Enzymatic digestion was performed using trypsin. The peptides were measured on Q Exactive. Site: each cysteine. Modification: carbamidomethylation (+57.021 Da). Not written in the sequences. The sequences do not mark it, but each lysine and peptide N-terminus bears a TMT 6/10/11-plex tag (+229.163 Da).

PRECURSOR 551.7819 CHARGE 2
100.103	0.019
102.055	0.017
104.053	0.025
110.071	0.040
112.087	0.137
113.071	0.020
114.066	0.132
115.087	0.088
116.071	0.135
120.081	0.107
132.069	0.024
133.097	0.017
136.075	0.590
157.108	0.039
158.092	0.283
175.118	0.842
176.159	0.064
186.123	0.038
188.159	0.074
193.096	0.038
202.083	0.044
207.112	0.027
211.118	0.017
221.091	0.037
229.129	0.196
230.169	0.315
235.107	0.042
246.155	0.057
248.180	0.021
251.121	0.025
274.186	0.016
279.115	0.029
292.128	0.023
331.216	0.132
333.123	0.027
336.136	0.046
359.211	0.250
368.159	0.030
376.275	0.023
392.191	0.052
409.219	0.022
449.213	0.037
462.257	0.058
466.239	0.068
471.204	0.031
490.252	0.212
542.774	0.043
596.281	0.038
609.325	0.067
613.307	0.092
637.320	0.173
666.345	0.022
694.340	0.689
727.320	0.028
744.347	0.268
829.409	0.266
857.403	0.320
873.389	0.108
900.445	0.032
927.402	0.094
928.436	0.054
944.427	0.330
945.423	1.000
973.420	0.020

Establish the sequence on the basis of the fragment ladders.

Given a precursor m/z of 551.7819 and a charge of 2+, the neutral mass equals 1101.549 Da.

y series read C-terminus first; origin at water plus a proton (19.018):
y1 175.118: +156.100 = R
y2 246.155: +71.037 = A
y3 409.219: +163.064 = Y
y4 466.239: +57.020 = G
y5 613.307: +147.068 = F
y6 744.347: +131.040 = M
From the last y ion to the intact peptide (MH+): 358.21 = E with the terminal +229.16

The b-ion series, read from the N-terminus, with a start of 1.007 (one proton):
b1 359.211: +358.204 = E with the terminal +229.16
b2 490.252: +131.041 = M
b3 637.320: +147.068 = F
b4 694.340: +57.020 = G
b5 857.403: +163.063 = Y
b6 928.436: +71.033 = A
From the last b ion to the whole peptide (MH+ - H2O): 156.11 = R

The matched peptide is EMFGYAR, calculated mass 1101.548 Da.

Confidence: near certain, 99%
Peak identities: 175.12 -> y1, 246.16 -> y2, 409.22 -> y3, 466.24 -> y4, 613.31 -> y5, 744.35 -> y6, 359.21 -> b1, 490.25 -> b2, 637.32 -> b3, 694.34 -> b4, 857.40 -> b5, 928.44 -> b6, 157.11 -> y1-H2O, 158.09 -> y1-NH3, 229.13 -> y2-NH3, 392.19 -> y3-NH3, 449.21 -> y4-NH3, 596.28 -> y5-NH3, 727.32 -> y6-NH3, 331.22 -> a1, 462.26 -> a2, 609.33 -> a3, 666.35 -> a4, 829.41 -> a5, 900.45 -> a6, 542.77 -> precursor-H2O++, 193.10 -> int GY-CO, 207.11 -> int YA-CO, 221.09 -> int GY, 235.11 -> int YA, 251.12 -> int MF-CO, 279.12 -> int MF, 292.13 -> int GYA, 336.14 -> int MFG, 368.16 -> int FGY, 102.06 -> imm E, 104.05 -> imm M, 112.09 -> imm R-NH3, 120.08 -> imm F, 136.08 -> imm Y, 230.17 -> tag ion